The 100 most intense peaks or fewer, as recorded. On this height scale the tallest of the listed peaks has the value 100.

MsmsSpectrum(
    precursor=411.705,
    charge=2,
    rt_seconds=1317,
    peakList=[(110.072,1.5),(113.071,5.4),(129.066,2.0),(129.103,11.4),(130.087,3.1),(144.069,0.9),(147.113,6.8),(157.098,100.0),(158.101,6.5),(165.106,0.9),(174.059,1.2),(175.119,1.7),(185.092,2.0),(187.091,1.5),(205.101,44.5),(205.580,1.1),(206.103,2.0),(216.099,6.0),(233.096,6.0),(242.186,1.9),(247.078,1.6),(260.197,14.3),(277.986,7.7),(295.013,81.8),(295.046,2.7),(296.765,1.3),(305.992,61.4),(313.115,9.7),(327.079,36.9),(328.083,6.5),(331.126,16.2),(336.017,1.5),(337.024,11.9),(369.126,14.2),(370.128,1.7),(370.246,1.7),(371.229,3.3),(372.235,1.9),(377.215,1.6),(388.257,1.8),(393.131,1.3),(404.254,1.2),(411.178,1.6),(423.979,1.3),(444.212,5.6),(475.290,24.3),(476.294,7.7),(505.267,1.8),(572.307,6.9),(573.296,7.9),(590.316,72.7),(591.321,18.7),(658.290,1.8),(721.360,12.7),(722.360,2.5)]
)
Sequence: TMDSQIK
Probability correct: 99%
Protein: Pre-mRNA-processing factor 19 (PRPF19, Q9UMS4) | Species: Homo sapiens | Observed mass: 821.395 Da | Residues the ladder does not order: none
Fragment assignments:
- y1-H2O, 129.103
- y1-NH3, 130.087
- y1, 147.113
- a2, 205.101
- a2 M+1, 206.103
- b2, 233.096
- y2-H2O, 242.186
- y2, 260.197
- int(DSQ-H2O), 313.115
- int(DSQ), 331.126
- y3-H2O, 370.246
- y3-NH3, 371.229
- y3-NH3 M+1, 372.235
- y3, 388.257
- int(DSQI), 444.212
- y4, 475.290
- y4 M+1, 476.294
- y5-H2O, 572.307
- y5-NH3, 573.296
- y5, 590.316
- y5 M+1, 591.321
- b6-H2O, 658.290
- y6, 721.360
- y6 M+1, 722.360

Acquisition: Organism: Homo sapiens. Fragment ions were generated by HCD.